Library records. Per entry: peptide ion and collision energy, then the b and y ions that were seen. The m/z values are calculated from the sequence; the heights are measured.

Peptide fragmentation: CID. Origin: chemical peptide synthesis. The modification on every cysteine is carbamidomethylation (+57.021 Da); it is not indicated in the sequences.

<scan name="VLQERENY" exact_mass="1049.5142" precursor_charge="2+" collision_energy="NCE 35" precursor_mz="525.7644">
<mz>951.45 869.45 838.37 755.40 710.31 626.36 581.27 476.23 470.26 435.23 425.17 419.69 378.21 341.22 313.68 296.12 213.16 182.08</mz>
<intensity>0.05 0.34 1.00 0.15 0.43 0.10 0.14 0.20 0.07 0.66 0.04 0.57 0.01 0.13 0.01 0.07 0.28 0.24</intensity>
<ann>"y7" "b7" "y6" "b6" "y5" "b5" "y4" "y7²⁺" "b4" "b7²⁺" "y3" "y6²⁺" "b6²⁺" "b3" "b5²⁺" "y2" "b2" "y1"</ann>
</scan>

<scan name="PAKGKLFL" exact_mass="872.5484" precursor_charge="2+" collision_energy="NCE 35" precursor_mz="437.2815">
<mz>776.50 742.46 705.47 595.39 577.37 520.35 482.31 392.25 388.76 371.73 354.21 353.24 298.20 297.19 289.19 279.17 169.10 132.10</mz>
<intensity>0.16 0.19 0.42 0.13 0.37 0.01 0.07 0.02 0.11 1.00 0.02 0.20 0.03 0.06 0.05 0.15 0.11 0.06</intensity>
<ann>"y7" "b7" "y6" "b6" "y5" "y4" "b5" "y3" "y7²⁺" "b7²⁺" "b4" "y6²⁺" "b6²⁺" "b3" "y5²⁺" "y2" "b2" "y1"</ann>
</scan>

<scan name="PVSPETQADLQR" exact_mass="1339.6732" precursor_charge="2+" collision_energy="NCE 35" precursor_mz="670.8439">
<mz>1243.63 1166.57 1144.56 1057.53 1038.51 960.47 925.43 831.43 810.40 739.36 730.38 622.32 611.30 602.33 572.78 531.29 529.27 510.26 480.74 416.26 381.21 365.70 303.18 284.16 197.13</mz>
<intensity>0.04 0.04 0.71 0.99 0.03 0.06 0.17 0.21 0.05 0.05 0.12 0.10 0.07 0.20 1.00 0.15 0.42 0.07 0.05 0.23 0.02 0.01 0.04 0.30 0.06</intensity>
<ann>"y11" "b11" "y10" "y9" "b10" "y8" "b9" "y7" "b8" "b7" "y6" "y11²⁺" "b6" "y5" "y10²⁺" "y4" "y9²⁺" "b5" "y8²⁺" "y3" "b4" "y6²⁺" "y2" "b3" "b2"</ann>
</scan>

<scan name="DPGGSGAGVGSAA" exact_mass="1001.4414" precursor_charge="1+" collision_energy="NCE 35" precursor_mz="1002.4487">
<mz>913.40 887.42 842.36 790.37 755.33 733.35 698.31 676.33 599.24 589.29 542.22 532.27 461.24 404.21</mz>
<intensity>0.97 0.15 0.50 0.33 0.23 0.07 1.00 0.04 0.14 0.09 0.20 0.03 0.07 0.02</intensity>
<ann>"b12" "y12" "b11" "y11" "b10" "y10" "b9" "y9" "b8" "y8" "b7" "y7" "y6" "y5"</ann>
</scan>

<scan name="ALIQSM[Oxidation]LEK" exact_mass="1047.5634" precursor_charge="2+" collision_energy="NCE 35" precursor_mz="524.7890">
<mz>902.47 864.45 773.42 751.37 660.34 623.31 536.27 513.30 489.27 432.73 426.27 389.24 376.19 298.21 276.16 185.13</mz>
<intensity>0.16 0.47 0.06 0.64 0.03 0.42 0.05 0.03 0.06 1.00 0.07 0.05 0.02 0.14 0.04 0.15</intensity>
<ann>"b8" "y7" "b7" "y6" "b6" "y5" "y4" "b5" "y8²⁺" "y7²⁺" "b4" "y3" "y6²⁺" "b3" "y2" "b2"</ann>
</scan>

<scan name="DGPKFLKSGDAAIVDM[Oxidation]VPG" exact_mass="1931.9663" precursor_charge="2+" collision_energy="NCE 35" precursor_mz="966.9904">
<mz>1514.78 1399.76 1300.69 1275.62 1187.61 1147.53 1116.57 1045.53 930.50 929.47 909.48 888.45 880.95 873.48 832.44 831.41 817.41 786.45 757.90 746.38 700.38 694.86 658.36 633.29 545.27 419.20</mz>
<intensity>0.06 0.09 0.09 0.02 0.04 0.02 0.02 0.07 0.09 0.03 0.49 0.04 1.00 0.03 0.06 0.17 0.02 0.04 0.04 0.02 0.03 0.07 0.09 0.02 0.01 0.01</intensity>
<ann>"b15" "b14" "b13" "y13" "b12" "y12" "b11" "b10" "b9" "b18²⁺" "y18²⁺" "y9" "b17²⁺" "b8" "y16²⁺" "b16²⁺" "y8" "b7" "b15²⁺" "y7" "b14²⁺" "y14²⁺" "b6" "y6" "b5" "y4"</ann>
</scan>

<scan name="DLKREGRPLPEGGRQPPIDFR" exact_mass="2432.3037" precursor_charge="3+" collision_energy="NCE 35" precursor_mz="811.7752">
<mz>1291.71 1142.61 1130.10 1056.57 1039.06 999.06 961.01 952.53 942.51 896.48 872.46 855.48 845.46 789.92 781.43 744.40 684.85 646.36 642.36 571.81 513.31 322.19</mz>
<intensity>0.02 0.01 0.02 1.00 0.14 0.17 0.01 0.03 0.01 0.05 0.02 0.02 0.02 0.08 0.04 0.06 0.01 0.05 0.03 0.06 0.01 0.39</intensity>
<ann>"b11" "y10" "b20²⁺" "b19²⁺" "y18²⁺" "b18²⁺" "y17²⁺" "b8" "b17²⁺" "y16²⁺" "y7" "b7" "b15²⁺" "y14²⁺" "b14²⁺" "y6" "y12²⁺" "b11²⁺" "b5" "y10²⁺" "b4" "y2"</ann>
</scan>

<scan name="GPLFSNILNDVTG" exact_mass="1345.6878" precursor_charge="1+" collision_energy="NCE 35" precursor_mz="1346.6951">
<mz>1271.66 1192.62 1170.62 1071.55 956.52 842.48 729.39 415.23</mz>
<intensity>0.82 0.04 1.00 0.42 0.04 0.20 0.16 0.03</intensity>
<ann>"b12" "y11" "b11" "b10" "b9" "b8" "b7" "b4"</ann>
</scan>

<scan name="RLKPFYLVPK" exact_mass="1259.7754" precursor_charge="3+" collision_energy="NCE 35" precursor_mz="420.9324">
<mz>1017.62 918.56 863.50 805.47 766.45 642.41 619.38 557.84 509.32 496.30 495.34 459.78 456.32 432.25 403.24 398.29 383.73 343.23 321.71 310.19 270.19 248.17 244.17 147.11 135.60</mz>
<intensity>0.02 0.02 0.02 0.02 0.05 0.06 0.23 0.25 1.00 0.43 0.84 0.48 0.16 0.21 0.18 0.43 0.03 0.10 0.24 0.02 0.09 0.05 0.55 0.10 0.04</intensity>
<ann>"b8" "b7" "y7" "b6" "y6" "b5" "y5" "b9²⁺" "b8²⁺" "y8²⁺" "b4" "b7²⁺" "y4" "y7²⁺" "b6²⁺" "b3" "y6²⁺" "y3" "b5²⁺" "y5²⁺" "b2" "b4²⁺" "y2" "y1" "b2²⁺"</ann>
</scan>

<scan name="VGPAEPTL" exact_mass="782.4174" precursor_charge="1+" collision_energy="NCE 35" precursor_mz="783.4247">
<mz>684.36 652.33 627.33 551.28 459.24 454.23 330.20 325.19 233.15</mz>
<intensity>0.08 0.21 0.70 0.06 0.08 1.00 0.39 0.03 0.03</intensity>
<ann>"y7" "b7" "y6" "b6" "y4" "b5" "y3" "b4" "y2"</ann>
</scan>

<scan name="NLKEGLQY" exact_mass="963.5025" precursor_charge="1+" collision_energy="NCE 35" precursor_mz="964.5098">
<mz>850.47 783.44 737.38 655.38 609.29 542.29 485.27 423.22 356.23 310.14</mz>
<intensity>0.12 1.00 0.70 0.59 0.09 0.05 0.25 0.01 0.05 0.01</intensity>
<ann>"y7" "b7" "y6" "b6" "y5" "b5" "b4" "y3" "b3" "y2"</ann>
</scan>

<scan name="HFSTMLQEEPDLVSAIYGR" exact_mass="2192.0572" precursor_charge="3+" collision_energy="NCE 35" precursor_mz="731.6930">
<mz>1348.67 1315.56 1219.63 1103.48 1090.59 1028.51 1009.98 993.54 981.47 974.44 954.97 911.46 899.94 878.51 860.93 845.40 843.40 807.88 795.41 765.43 764.36 738.87 717.34 714.83 674.84 666.36 658.28 610.32 604.25 600.77 579.32 552.24 545.80 508.29 497.27 487.72 473.21 423.20 395.20 383.22 372.17 359.17 333.68 232.14</mz>
<intensity>0.03 0.03 0.06 0.41 0.56 0.04 0.08 0.04 0.36 0.16 0.03 0.05 0.71 0.13 0.02 0.25 0.37 0.33 0.02 0.57 0.63 0.02 0.30 0.63 0.07 1.00 0.07 0.13 0.15 0.17 0.27 0.35 0.57 0.41 0.02 0.24 0.03 0.06 0.42 0.03 0.03 0.05 0.01 0.07</intensity>
<ann>"y12" "b11" "y11" "b9" "y10" "y18²⁺" "b18²⁺" "y9" "b17²⁺" "b8" "y17²⁺" "y16²⁺" "b16²⁺" "y8" "y15²⁺" "b7" "b15²⁺" "b14²⁺" "y14²⁺" "y7" "b13²⁺" "y13²⁺" "b6" "b12²⁺" "y12²⁺" "y6" "b11²⁺" "y11²⁺" "b5" "b10²⁺" "y5" "b9²⁺" "y10²⁺" "y4" "y9²⁺" "b8²⁺" "b4" "b7²⁺" "y3" "y7²⁺" "b3" "b6²⁺" "y6²⁺" "y2"</ann>
</scan>

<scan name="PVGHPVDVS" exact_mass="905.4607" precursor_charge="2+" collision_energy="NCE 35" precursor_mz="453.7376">
<mz>809.42 801.43 710.35 702.36 587.33 516.27 488.26 419.21 405.21 401.22 391.21 351.68 320.15 294.17 205.12 197.13</mz>
<intensity>0.02 0.17 0.17 0.30 0.22 0.27 0.01 0.03 0.02 1.00 0.27 0.77 0.04 0.04 0.10 0.06</intensity>
<ann>"y8" "b8" "y7" "b7" "b6" "y5" "b5" "y4" "y8²⁺" "b8²⁺" "b4" "b7²⁺" "y3" "b6²⁺" "y2" "b2"</ann>
</scan>